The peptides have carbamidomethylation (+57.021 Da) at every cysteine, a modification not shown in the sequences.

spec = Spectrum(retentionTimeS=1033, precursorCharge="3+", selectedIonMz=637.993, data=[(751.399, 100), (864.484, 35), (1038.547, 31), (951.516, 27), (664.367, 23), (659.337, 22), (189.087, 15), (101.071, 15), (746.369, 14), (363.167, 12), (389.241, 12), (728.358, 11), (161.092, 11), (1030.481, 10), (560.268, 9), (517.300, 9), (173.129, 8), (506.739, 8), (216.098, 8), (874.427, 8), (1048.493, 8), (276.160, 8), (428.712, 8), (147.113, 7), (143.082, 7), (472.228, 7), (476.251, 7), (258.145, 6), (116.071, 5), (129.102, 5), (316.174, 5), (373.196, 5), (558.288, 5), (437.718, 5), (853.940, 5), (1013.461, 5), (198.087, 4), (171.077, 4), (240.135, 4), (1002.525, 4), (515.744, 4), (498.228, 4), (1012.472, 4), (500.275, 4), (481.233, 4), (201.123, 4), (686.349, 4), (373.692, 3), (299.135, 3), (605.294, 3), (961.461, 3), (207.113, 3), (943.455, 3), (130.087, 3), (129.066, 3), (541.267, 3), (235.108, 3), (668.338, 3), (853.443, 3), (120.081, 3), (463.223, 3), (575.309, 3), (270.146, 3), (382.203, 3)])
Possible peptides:
- STQKDVSQSSISFQIEK - very high, 99%
Calculated mass: 1910.9585 Da
Bonds covered: 12 of 16
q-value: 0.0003
Protein's organism: Homo sapiens
Stretches of unproven order: S1-T2, Q3-D5, I15-E16
Assigned peaks:
147.113: y(1)
389.241: y(3)
517.300: y(4)
664.367: y(5)
751.399: y(6)
864.484: y(7)
951.516: y(8)
1038.547: y(9)
189.087: b(2)
560.268: b(5)
659.337: b(6)
746.369: b(7)
373.692: b(7)^2+
874.427: b(8)
437.718: b(8)^2+
961.461: b(9)
481.233: b(9)^2+
1048.493: b(10)
129.102: y(1)-18
130.087: y(1)-17
258.145: y(2)-18
500.275: y(4)-17
668.338: y(12)-17^2+
853.443: y(15)-18^2+
853.940: y(15)-17^2+
171.077: b(2)-18
299.135: b(3)-18
728.358: b(7)-18
428.712: b(8)-18^2+
943.455: b(9)-18
472.228: b(9)-18^2+
1030.481: b(10)-18
515.744: b(10)-18^2+
161.092: a(2)
173.129: SI-28 internal
198.087: SQ-18 internal
201.123: SI internal
207.113: SF-28 internal
216.098: SQ internal
235.108: SF internal
363.167: SFQ internal
476.251: ISFQ internal
101.071: Imm-Q
120.081: Imm-F

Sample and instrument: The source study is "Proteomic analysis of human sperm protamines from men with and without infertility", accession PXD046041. Sample origin: Homo sapiens. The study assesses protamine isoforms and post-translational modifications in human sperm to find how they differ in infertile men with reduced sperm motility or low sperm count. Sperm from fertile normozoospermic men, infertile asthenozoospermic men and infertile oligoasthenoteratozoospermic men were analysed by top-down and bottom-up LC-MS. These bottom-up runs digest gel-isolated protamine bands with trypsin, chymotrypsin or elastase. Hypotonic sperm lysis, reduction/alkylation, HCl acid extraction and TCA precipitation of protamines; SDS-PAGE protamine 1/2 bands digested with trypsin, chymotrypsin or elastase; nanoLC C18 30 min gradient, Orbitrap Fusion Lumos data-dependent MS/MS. Conditions of this sample: material: sperm; extract: acid-extracted protamines, gel bands of protamine 1 and 2. Protease used: trypsin. The spectra were recorded on Orbitrap Fusion Lumos.